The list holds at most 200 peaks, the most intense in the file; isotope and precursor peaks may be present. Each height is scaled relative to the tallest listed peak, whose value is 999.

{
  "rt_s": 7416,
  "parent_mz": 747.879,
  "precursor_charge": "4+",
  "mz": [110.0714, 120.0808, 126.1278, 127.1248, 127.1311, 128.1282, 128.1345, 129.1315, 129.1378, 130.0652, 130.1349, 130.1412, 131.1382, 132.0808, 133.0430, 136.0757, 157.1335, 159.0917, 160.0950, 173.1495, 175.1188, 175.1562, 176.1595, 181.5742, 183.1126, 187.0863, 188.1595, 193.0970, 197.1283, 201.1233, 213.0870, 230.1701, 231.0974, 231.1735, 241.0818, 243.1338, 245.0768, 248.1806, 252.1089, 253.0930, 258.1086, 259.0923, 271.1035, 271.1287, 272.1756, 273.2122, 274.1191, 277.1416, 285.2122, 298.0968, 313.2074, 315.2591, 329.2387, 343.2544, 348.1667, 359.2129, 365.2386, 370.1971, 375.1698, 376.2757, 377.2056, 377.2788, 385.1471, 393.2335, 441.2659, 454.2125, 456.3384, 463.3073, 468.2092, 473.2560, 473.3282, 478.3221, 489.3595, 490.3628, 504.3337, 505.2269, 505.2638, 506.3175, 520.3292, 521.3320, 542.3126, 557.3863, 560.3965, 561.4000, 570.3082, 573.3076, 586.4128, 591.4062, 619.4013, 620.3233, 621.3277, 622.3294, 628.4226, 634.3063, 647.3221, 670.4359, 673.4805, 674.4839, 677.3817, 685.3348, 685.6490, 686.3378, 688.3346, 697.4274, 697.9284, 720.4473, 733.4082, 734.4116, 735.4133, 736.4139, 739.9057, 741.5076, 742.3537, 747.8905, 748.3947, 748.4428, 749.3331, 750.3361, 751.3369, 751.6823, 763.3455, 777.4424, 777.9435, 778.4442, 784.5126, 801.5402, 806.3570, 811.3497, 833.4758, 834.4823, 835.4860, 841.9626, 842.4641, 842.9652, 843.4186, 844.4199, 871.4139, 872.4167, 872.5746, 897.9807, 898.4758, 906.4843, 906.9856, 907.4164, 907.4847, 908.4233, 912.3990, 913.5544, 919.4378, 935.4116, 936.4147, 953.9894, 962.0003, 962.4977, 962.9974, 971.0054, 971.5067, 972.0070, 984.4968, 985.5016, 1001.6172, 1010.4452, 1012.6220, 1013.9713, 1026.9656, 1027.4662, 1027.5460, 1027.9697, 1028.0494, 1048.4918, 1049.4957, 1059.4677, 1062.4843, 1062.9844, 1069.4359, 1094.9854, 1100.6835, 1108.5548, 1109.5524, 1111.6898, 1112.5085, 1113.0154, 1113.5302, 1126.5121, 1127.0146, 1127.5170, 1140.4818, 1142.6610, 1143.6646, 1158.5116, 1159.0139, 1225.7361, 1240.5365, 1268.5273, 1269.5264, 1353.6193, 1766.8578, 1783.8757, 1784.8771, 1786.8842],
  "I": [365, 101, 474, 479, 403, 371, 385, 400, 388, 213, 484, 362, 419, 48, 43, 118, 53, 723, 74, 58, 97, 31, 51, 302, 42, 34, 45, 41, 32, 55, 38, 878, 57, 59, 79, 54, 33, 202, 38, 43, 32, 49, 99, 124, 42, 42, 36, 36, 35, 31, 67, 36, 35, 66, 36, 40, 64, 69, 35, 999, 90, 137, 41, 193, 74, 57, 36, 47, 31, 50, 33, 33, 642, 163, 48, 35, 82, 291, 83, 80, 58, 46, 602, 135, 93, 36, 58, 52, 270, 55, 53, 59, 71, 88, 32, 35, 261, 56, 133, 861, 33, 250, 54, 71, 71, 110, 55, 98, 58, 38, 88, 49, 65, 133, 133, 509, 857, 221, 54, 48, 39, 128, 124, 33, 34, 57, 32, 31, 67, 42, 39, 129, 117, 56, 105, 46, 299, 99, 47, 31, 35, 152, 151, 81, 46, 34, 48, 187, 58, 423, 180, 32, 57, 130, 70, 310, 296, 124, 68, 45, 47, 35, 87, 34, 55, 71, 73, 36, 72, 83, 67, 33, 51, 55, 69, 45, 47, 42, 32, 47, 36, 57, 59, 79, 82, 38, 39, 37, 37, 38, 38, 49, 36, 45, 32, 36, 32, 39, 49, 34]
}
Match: (+229.16)-M(+15.99)QEDWIEEEC(+57.02)HRVEAQLALK(+229.16) - 0.99
PTMs: a TMT 6/10/11-plex tag on the N-terminus, oxidation on M1, carbamidomethylation on C10 and a TMT 6/10/11-plex tag on K20 | Chemical formula: C123[13C]8H208N32[15N]2O41S2 | Explained intensity: 62% | Backbone bonds with an ion: 17 of 19 | Protein match: Syntaphilin (Snph, Q80U23) | Species: Mus musculus | Observed mass: 2987.487 Da
Ion assignments: 376.2757 = y1; 489.3595 = y2; 560.3965 = y3; 673.4805 = y4; 801.5402 = y5; 872.5746 = y6; 1001.6172 = y7; 1100.6835 = y8; 697.4274 = y10(2+); 777.4424 = y11(2+); 841.9626 = y12(2+); 906.4843 = y13(2+); 971.0054 = y14(2+); 1027.5460 = y15(2+); 377.2056 = b1; 505.2638 = b2; 634.3063 = b3; 935.4116 = b5; 1048.4918 = b6; 1158.5116 = b16(2+); 784.5126 = y5-NH3; 962.0003 = y14-H2O(2+); 962.4977 = y14-NH3(2+); 441.2659 = b2-CH4SO; 570.3082 = b3-CH4SO; 685.3348 = b4-CH4SO; 871.4139 = b5-CH4SO; 984.4968 = b6-CH4SO; 907.4164 = a5; 231.0974 = int EE-CO; 241.0818 = int EE-H2O; 243.1338 = int IE; 245.0768 = int ED; 258.1086 = int QE; 259.0923 = int EE; 298.0968 = int C(+57.02)H; 393.2335 = int HRV; 110.0714 = Imm-H; 133.0430 = Imm-C(cam); 159.0917 = Imm-W; 230.1701 = intact tag; 126.1278 = reporter ion; 127.1248 = reporter ion; 127.1311 = reporter ion; 128.1282 = reporter ion; 128.1345 = reporter ion; 129.1315 = reporter ion; 129.1378 = reporter ion; 130.1349 = reporter ion; 130.1412 = reporter ion; 131.1382 = reporter ion; 160.0950 = Imm-W isotope; 231.1735 = intact tag isotope; 377.2788 = y1 isotope; 490.3628 = y2 isotope; 561.4000 = y3 isotope; 674.4839 = y4 isotope; 686.3378 = b4-CH4SO isotope; 697.9284 = y10(2+) isotope; 777.9435 = y11(2+) isotope; 778.4442 = y11(2+) 2nd isotope; 842.4641 = y12(2+) isotope; 842.9652 = y12(2+) 2nd isotope; 872.4167 = b5-CH4SO isotope; 906.9856 = y13(2+) isotope; 907.4847 = y13(2+) 2nd isotope; 908.4233 = a5 isotope; 936.4147 = b5 isotope; 962.9974 = y14-NH3(2+) isotope; 971.5067 = y14(2+) isotope; 972.0070 = y14(2+) 2nd isotope; 985.5016 = b6-CH4SO isotope; 1028.0494 = y15(2+) isotope; 1049.4957 = b6 isotope; 1159.0139 = b16(2+) isotope

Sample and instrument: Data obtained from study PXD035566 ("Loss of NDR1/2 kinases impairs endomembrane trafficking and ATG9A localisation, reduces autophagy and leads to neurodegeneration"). The analysed material came from Mus musculus. Experimental condition: strain: C57BL/6J background; material: hippocampus; time: postnatal day 20; extract: total proteome (phospho-enrichment flow-through), high-pH reversed-phase fraction; tmt mix: 5 control and 5 Ndr1/2 double knockout hippocampi; fraction: high-pH fraction 4. The enzyme used for digestion was trypsin. MS/MS on Orbitrap Eclipse, fragmentation by HCD.